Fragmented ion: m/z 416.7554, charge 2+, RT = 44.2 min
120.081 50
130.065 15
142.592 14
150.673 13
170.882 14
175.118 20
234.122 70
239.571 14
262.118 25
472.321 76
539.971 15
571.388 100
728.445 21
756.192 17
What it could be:
1. NFVAIIR - 0.85
Mods: none
Molecular formula: C39H65N11O9
Precursor error: -0.5 ppm
Neutral mass: 831.496 Da
Order not shown by the fragments: N1-F2, A4-I6
Peak identities:
ion	m/z
y5	571.388
y4	472.321
a2	234.122
Imm-F	120.081
b2	262.118
y1	175.118

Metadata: The sample comes from Caenorhabditis elegans. Digestion was done with trypsin. Recorded with HCD fragmentation (instrument: Orbitrap Exploris 480).